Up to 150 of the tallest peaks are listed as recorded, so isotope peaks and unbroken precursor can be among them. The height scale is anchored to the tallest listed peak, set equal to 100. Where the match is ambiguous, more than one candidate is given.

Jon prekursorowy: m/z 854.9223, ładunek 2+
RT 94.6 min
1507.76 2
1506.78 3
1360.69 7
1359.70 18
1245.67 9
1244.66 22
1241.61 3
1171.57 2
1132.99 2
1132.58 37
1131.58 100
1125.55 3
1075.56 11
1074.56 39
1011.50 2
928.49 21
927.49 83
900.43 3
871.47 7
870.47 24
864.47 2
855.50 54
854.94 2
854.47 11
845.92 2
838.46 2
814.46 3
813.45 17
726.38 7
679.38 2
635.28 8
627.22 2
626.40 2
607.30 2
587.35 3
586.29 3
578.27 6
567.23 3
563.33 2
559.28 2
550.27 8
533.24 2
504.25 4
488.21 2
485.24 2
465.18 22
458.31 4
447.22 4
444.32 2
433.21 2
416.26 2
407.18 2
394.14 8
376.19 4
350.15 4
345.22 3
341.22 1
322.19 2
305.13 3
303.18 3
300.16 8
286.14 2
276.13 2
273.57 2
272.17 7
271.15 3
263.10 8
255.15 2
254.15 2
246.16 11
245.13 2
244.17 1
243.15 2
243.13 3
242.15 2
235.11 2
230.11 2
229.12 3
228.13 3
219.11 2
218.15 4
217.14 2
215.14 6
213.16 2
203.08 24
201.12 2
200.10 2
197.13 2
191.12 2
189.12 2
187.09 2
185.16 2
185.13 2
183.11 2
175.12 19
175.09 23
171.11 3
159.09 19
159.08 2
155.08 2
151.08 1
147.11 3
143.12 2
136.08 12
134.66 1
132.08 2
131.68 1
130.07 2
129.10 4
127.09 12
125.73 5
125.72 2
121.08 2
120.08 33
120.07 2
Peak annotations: 175.12 y1, 246.16 y2, 345.22 y3, 458.31 y4, 587.35 y5, 813.45 y7, 870.47 y8, 927.49 y9, 1074.56 y10, 1131.58 y11, 1244.66 y12, 1359.70 y13, 203.08 b2, 350.15 b3, 465.18 b4, 578.27 b5, 635.28 b6, 175.09 a2, 550.27 a5, 845.92 parent-H2O^2, 127.09 int GP-CO, 143.12 int LG-CO, 155.08 int GP, 171.11 int LG, 185.16 int LV-CO, 201.12 int DL-CO, 213.16 int LV, 215.14 int EL-CO, 229.12 int DL, 235.11 int FD-CO, 243.13 int EL, 263.10 int FD, 286.14 int DLG, 376.19 int FDL, 394.14 int MFD, 120.08 immonium F, 121.08 immonium F M+1, 814.46 y7 M+1, 871.47 y8 M+1, 928.49 y9 M+1, 1075.56 y10 M+1, 1132.58 y11 M+1, 1245.67 y12 M+1
Proposed sequence: AMFDLGFGGPEELVAR
ID confidence: high, 99%
Competing matches: none in contention
Mods: none
Elemental formula: C77H117N19O23S
Share of listed intensity explained: 70%
Cleavages seen: 13 of 15
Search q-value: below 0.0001
Source protein: Periplasmic glucan biosynthesis protein, MdoG (Pden_4350, A1BA70)
Position in protein: 479-494
Taxon: Paracoccus denitrificans
Order not shown by the fragments: A1-M2, P10-E11

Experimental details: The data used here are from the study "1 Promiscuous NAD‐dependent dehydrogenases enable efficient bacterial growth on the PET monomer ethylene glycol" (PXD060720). The sample is from Paracoccus denitrificans SD1. Sample conditions: material: cells. The protease used was trypsin. MS/MS on Orbitrap Exploris 480, fragmentation by HCD.